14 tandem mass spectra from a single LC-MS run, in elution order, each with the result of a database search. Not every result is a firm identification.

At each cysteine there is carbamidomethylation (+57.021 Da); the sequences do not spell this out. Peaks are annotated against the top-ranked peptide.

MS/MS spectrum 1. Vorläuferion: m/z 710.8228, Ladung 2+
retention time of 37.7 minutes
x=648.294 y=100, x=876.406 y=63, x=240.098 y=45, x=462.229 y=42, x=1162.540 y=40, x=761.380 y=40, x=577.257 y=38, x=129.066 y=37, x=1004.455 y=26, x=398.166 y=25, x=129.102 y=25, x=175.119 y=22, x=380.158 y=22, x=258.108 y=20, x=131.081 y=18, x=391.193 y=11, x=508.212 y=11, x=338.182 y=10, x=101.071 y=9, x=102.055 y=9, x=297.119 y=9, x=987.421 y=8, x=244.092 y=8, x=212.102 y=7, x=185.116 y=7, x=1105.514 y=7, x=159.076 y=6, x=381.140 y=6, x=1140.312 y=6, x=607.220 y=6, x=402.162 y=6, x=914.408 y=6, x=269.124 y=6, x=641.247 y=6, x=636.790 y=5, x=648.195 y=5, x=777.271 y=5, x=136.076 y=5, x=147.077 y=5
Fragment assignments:
175.12 y1+
1105.51 y10+
1162.54 y11+
129.07 b2+
258.11 b3+
402.16 b5+
240.10 b3-H2O+
297.12 b4-H2O+
101.07 a2+
244.09 internal-GEG
102.06 imm(E)
Peptide: AGEGSPEESMGGRR selected as M+1
Certainty: 65%
Competing matches: none of these, 35%

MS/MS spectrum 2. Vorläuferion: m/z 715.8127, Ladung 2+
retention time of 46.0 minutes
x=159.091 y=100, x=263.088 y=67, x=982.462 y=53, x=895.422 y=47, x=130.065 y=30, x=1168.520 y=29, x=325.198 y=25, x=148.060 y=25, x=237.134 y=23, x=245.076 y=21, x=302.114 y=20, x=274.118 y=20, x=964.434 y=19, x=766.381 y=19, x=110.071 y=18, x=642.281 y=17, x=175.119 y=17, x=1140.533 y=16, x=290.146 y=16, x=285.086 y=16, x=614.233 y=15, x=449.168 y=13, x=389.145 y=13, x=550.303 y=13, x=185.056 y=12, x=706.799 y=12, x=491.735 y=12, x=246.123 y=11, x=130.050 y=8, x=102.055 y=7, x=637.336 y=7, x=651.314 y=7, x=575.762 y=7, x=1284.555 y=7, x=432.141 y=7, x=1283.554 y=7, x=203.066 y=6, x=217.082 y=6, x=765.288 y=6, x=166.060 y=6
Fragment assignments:
148.06 y1+
263.09 y2+
449.17 y3+
325.20 b3+
550.30 b5+
637.34 b6+
766.38 b7+
895.42 b8+
982.46 b9+
491.74 b9++
1168.52 b10+
1283.55 b11+
642.28 b11++
130.05 y1-H2O+
245.08 y2-H2O+
964.43 b9-H2O+
575.76 b10-H2O++
1140.53 a10+
706.80 p-H2O++
217.08 internal-SE
246.12 internal-SW-CO
274.12 internal-SW
302.11 internal-WD
389.15 internal-SWD
102.06 imm(E)
159.09 imm(W)
1284.56 b11+ iso1
Peptide: APRPQSEESWDE
Certainty: 99%
Elemental formula: C60H87N17O24; Order not fixed by the main ion series: A1-R3, P4-Q5

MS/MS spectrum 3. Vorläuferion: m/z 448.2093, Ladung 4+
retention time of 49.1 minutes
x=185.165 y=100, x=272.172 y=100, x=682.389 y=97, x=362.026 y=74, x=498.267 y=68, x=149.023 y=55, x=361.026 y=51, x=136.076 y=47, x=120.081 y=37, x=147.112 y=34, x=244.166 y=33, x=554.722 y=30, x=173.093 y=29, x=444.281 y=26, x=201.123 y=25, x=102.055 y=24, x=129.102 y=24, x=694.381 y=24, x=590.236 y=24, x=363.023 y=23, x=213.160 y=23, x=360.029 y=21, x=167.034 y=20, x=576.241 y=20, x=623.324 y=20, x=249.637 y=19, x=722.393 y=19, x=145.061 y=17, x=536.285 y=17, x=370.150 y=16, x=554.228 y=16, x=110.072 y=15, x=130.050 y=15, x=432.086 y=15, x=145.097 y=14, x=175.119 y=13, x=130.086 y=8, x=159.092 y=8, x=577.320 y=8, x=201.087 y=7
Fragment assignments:
175.12 y1+
272.17 y2+
498.27 y4+
249.64 y4++
682.39 y6+
145.06 b2+
554.72 b11++
590.24 b12++
102.06 imm(E)
Peptide: SGEATDGARPQALPEPR with a calcium ion in place of two protons (+37.947 Da) (unlocalised)
Certainty: 40%
Competing matches: none of these, 60%

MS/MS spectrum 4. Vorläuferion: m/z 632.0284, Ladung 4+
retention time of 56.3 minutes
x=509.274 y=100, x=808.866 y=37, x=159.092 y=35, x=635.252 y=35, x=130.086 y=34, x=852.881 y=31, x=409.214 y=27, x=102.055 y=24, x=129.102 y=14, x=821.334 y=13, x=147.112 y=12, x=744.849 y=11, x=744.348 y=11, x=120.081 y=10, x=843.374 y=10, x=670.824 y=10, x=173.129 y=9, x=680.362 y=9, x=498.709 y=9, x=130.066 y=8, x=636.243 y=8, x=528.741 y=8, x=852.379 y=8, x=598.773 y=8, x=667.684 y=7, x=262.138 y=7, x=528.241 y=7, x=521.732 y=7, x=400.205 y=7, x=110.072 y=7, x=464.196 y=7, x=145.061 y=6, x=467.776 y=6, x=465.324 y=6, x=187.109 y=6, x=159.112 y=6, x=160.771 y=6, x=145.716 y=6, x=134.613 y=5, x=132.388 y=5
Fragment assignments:
147.11 y1+
262.14 y2+
635.25 y5+
821.33 y6+
145.06 b2+
744.35 b13++
808.87 b14++
852.38 b15++
129.10 y1-H2O+
130.09 y1-NH3+
670.82 b12-H2O++
843.37 b15-H2O++
102.06 imm(E)
159.09 imm(W)
744.85 b13++ iso1
852.88 b15++ iso1
Peptide: GSEEYRAPRPQSEESWDEEDK selected as M+1
Certainty: 90%
Elemental formula: C105H154N30O43; Order not fixed by the main ion series: G1-S2, E3-E13, D17-E19

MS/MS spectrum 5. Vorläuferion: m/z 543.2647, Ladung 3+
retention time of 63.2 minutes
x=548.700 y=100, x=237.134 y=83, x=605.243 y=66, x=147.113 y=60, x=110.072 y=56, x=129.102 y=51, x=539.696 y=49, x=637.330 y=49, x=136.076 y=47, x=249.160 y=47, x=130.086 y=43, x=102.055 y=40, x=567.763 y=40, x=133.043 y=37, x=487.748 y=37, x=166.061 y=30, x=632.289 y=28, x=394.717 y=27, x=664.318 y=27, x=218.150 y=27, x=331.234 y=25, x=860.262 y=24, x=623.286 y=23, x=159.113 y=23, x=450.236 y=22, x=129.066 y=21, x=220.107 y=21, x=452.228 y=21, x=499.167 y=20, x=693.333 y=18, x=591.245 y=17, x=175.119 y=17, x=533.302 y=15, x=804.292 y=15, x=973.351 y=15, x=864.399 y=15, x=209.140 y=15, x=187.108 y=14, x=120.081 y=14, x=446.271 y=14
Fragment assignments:
175.12 y1+
446.27 y4+
533.30 y5+
693.33 y6+
864.40 y8+
664.32 b5+
133.04 imm(C(cam))
136.08 imm(Y)
Peptide: RYWSAVGNCSSALR selected as M+1
Certainty: 90%
Elemental formula: C69H107N23O21S; Order not fixed by the main ion series: R1-A5, G7-N8, S11-L13

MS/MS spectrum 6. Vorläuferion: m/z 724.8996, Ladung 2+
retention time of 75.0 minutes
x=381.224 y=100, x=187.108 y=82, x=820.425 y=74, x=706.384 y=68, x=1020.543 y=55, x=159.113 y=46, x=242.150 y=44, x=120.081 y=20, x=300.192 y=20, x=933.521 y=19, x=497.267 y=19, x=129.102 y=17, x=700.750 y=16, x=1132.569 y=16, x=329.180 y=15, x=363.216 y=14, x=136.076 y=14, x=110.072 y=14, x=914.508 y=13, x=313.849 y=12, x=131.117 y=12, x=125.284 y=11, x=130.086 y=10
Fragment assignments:
381.22 y3+
706.38 y6+
820.43 y7+
933.52 y8+
1020.54 y9+
187.11 b2+
300.19 b3+
129.10 y1-H2O+
130.09 y1-NH3+
363.22 y3-H2O+
497.27 b5-H2O+
159.11 a2+
242.15 internal-LQ
329.18 internal-LQS
110.07 imm(H)
Peptide: SVLQSINPVEPHK selected as M+1
Certainty: 99%
Elemental formula: C64H106N18O20; Order not fixed by the main ion series: S1-V2, P8-E10, P11-K13

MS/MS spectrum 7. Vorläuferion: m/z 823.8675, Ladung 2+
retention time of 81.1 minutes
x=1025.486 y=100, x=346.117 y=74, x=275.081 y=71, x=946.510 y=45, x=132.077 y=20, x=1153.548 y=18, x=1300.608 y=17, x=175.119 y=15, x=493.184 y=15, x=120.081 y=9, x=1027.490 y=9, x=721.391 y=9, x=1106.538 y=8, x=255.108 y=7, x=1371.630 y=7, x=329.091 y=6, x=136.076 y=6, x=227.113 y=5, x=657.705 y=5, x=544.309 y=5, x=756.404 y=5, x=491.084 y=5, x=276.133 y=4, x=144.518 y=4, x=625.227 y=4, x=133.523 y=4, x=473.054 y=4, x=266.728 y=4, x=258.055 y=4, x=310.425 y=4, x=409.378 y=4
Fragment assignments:
175.12 y1+
1025.49 y9+
1153.55 y10+
1300.61 y11+
1371.63 y12+
275.08 b2+
346.12 b3+
493.18 b4+
258.06 b2-NH3+
329.09 b3-NH3+
276.13 internal-FQ
120.08 imm(F)
136.08 imm(Y)
Peptide: NCAFQPESYSVSTR selected as M+1
Certainty: 90%
Elemental formula: C69H104N20O25S; Order not fixed by the main ion series: N1-C2, P6-T13

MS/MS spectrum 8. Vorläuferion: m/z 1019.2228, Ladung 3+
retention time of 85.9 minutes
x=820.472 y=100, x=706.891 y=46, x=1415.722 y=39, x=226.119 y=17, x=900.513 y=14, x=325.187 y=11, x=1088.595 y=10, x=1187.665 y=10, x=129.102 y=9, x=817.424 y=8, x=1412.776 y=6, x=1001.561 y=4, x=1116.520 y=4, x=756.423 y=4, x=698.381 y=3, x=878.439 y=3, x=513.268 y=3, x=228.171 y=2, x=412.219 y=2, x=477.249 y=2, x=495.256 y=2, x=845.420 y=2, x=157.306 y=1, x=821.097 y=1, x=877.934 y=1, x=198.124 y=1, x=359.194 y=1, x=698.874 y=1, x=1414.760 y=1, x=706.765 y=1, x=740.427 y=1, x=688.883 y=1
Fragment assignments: no assignments
Peptide: no confident match

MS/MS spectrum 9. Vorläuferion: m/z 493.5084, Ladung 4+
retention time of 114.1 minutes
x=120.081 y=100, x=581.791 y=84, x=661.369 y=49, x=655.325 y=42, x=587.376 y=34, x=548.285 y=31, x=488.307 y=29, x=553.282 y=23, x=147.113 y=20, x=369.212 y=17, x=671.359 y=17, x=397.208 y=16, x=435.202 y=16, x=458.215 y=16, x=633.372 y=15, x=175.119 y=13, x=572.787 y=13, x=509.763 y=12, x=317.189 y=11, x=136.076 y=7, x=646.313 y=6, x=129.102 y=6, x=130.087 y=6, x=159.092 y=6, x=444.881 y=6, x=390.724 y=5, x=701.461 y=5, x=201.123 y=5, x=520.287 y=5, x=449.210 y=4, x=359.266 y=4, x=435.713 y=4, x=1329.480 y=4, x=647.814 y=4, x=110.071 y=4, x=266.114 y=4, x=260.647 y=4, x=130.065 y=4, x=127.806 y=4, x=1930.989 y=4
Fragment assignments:
175.12 y1+
509.76 y8++
553.28 y9++
581.79 y10++
655.33 y11++
435.20 b3+
548.29 b4+
661.37 b5+
671.36 y5-NH3+
572.79 y10-H2O++
646.31 y11-H2O++
520.29 a4+
633.37 a5+
120.08 imm(F)
136.08 imm(Y)
159.09 imm(W)
Peptide: YRDLLFGSGSWPRPYR selected as M+1
Certainty: 90%
Elemental formula: C92H132N26O23; Order not fixed by the main ion series: Y1-D3, G9-Y15

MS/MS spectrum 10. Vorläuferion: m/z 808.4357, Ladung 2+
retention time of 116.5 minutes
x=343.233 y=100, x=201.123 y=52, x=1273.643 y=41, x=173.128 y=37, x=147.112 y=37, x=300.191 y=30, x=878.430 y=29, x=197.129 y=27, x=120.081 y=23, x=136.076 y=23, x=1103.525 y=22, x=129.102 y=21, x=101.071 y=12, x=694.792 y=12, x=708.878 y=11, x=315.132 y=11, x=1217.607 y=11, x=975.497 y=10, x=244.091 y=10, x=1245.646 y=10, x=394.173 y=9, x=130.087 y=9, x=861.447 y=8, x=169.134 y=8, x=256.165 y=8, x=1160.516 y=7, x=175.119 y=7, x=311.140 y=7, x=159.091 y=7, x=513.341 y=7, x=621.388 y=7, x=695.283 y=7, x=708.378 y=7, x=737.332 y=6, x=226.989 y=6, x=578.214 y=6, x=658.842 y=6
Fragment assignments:
147.11 y1+
343.23 y3+
513.34 y5+
861.45 y8+
1217.61 y11+
658.84 y12++
708.38 y13++
201.12 b2+
300.19 b3+
1103.53 b10+
1273.64 b12+
129.10 y1-H2O+
130.09 y1-NH3+
173.13 a2+
1245.65 a12+
169.13 internal-PV-CO
197.13 internal-PV
244.09 internal-EN
708.88 y13++ iso1
Peptide: TVVVNIENPDGIPVK with a sodium ion in place of a proton (+21.982 Da); the site is not settled
Certainty: 90%

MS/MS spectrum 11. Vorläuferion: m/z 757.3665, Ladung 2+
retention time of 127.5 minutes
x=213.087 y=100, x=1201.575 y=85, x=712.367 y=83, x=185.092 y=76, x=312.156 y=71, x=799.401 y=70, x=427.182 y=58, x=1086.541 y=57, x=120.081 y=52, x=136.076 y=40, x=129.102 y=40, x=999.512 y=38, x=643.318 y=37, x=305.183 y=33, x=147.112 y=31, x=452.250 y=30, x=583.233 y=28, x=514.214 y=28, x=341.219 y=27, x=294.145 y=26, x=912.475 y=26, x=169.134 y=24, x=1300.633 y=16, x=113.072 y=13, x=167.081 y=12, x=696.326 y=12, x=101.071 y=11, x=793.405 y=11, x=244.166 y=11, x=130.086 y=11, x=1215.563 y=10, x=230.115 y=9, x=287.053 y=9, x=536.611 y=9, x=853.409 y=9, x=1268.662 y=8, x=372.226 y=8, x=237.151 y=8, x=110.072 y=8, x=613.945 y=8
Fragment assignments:
147.11 y1+
305.18 y3+
452.25 y4+
712.37 y6+
799.40 y7+
912.48 y8+
999.51 y9+
1086.54 y10+
1201.58 y11+
1300.63 y12+
213.09 b2+
312.16 b3+
427.18 b4+
514.21 b5+
129.10 y1-H2O+
130.09 y1-NH3+
294.15 b3-H2O+
583.23 b6-H2O+
696.33 b7-H2O+
185.09 a2+
120.08 imm(F)
136.08 imm(Y)
Peptide: DPVDSSLSPYFGTK selected as M+1
Certainty: 99%
Elemental formula: C68H101N15O24; Order not fixed by the main ion series: D1-P2, P9-Y10, G12-T13

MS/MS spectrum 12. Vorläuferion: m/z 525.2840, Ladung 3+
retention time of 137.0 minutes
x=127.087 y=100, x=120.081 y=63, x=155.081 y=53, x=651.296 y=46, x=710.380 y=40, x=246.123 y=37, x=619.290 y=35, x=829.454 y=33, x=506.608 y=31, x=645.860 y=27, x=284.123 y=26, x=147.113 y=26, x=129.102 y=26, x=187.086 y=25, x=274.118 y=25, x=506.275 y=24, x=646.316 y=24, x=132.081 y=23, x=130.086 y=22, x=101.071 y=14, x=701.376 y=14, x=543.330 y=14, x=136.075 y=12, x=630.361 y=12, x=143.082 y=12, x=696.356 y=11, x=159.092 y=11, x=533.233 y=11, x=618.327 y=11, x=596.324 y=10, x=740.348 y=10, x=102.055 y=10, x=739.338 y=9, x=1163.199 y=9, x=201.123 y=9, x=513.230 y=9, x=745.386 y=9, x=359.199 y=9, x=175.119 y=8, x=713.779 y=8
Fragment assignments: no assignments
Peptide: not identified

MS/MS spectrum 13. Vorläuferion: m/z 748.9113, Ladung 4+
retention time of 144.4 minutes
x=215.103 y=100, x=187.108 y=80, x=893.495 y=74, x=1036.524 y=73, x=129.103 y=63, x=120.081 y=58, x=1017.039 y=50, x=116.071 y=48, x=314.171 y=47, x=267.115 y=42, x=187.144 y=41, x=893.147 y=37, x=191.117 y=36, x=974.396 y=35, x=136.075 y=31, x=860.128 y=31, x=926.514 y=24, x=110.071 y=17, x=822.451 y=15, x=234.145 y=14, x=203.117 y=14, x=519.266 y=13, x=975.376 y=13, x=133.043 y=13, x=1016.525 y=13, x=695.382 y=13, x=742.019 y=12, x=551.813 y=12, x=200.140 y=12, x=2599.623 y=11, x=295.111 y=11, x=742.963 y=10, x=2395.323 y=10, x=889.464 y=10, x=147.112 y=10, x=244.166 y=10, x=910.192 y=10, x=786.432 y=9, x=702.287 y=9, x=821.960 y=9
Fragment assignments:
116.07 y1+
187.11 y2+
1036.52 y9+
860.13 y23+++
215.10 b2+
314.17 b3+
786.43 b14++
110.07 imm(H)
133.04 imm(C(cam))
Peptide: DVVVGQRPLHLLEDAIAKPELRPCPAP selected as M+2
Certainty: 80%
Competing matches: DVVVGQ(deam)RPLHLLEDAIAKPELRPCPAP selected as M+1, 10%

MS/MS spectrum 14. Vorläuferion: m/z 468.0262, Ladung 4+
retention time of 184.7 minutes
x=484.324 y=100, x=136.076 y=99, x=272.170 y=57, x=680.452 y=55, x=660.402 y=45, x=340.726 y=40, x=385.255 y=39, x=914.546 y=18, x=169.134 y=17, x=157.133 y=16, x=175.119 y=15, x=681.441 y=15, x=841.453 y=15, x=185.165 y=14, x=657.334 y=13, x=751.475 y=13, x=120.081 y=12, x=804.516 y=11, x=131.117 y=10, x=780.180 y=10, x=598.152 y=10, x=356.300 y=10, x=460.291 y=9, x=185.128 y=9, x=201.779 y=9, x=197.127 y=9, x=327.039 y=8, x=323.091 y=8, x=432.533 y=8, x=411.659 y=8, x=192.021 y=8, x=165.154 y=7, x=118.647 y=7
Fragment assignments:
175.12 y1+
272.17 y2+
385.26 y3+
484.32 y4+
680.45 y6+
340.73 y6++
751.48 y7+
914.55 y8+
657.33 b6+
841.45 b8+
157.13 internal-LA-CO
169.13 internal-PV-CO
185.13 internal-LA
197.13 internal-PV
120.08 imm(F)
136.08 imm(Y)
Peptide: QPFVQGLALYAPVVLPR selected as M+1
Certainty: 99%
Elemental formula: C90H142N22O21; Order not fixed by the main ion series: Q1-G6, L7-A8, P12-V13

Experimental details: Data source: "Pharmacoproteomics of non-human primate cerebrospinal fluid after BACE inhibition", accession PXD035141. Sample source (organism): Macaca mulatta. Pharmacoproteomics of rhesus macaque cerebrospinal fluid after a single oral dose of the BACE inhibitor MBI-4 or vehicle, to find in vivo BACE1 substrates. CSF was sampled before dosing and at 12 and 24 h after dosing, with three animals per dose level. Sample conditions: material: cerebrospinal fluid. Proteins were digested with trypsin. The instrument in this experiment was Q Exactive; ions were fragmented by HCD.